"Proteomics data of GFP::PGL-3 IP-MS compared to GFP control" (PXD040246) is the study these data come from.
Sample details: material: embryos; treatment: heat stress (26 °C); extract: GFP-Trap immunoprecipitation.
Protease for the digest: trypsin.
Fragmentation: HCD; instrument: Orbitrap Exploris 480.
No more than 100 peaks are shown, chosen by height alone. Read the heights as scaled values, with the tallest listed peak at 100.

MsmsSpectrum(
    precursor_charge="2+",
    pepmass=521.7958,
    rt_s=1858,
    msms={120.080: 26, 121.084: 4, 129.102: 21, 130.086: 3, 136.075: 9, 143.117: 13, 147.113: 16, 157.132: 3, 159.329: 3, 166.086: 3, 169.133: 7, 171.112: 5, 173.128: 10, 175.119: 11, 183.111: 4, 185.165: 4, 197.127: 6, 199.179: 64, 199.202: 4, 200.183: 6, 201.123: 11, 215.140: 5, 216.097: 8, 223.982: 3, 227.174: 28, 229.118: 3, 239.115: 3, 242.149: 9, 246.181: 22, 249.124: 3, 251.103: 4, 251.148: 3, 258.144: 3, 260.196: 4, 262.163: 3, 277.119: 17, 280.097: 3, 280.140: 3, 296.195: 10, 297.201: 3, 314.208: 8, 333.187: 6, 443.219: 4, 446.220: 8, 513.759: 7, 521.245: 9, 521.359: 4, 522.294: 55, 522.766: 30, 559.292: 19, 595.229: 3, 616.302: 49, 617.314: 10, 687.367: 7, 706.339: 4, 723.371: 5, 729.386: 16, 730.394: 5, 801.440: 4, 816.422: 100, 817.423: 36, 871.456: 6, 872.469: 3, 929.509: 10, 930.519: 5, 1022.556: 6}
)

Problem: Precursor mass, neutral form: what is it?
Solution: Subtract 1.00728 from the m/z and multiply the result by 2: 1041.577 Da.

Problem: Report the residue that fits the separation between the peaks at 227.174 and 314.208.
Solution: gap=87.034; residue=serine (S); residue mass=87.032

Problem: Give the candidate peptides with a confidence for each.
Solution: IISIGPETGR (prob. 0.99)

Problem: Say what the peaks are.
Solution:
143.117 → internal IG-CO
171.112 → internal IG
173.128 → internal IS-CO
175.119 → y(1)+
183.111 → internal IS-H2O
199.179 → a(2)+
200.183 → a(2)+ isotope
201.123 → internal IS
227.174 → b(2)+
258.144 → internal SIG
280.140 → y(5)++
296.195 → b(3)-H2O+
297.201 → b(3)-H2O+ isotope
314.208 → b(3)+
333.187 → y(3)+
559.292 → y(5)+
616.302 → y(6)+
729.386 → y(7)+
730.394 → y(7)+ isotope
816.422 → y(8)+
817.423 → y(8)+ isotope
929.509 → y(9)+
930.519 → y(9)+ isotope

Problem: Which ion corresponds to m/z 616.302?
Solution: m/z 616.302 is labelled y(6)+, which refers to the last 6 residues (GPETGR), charge 1+.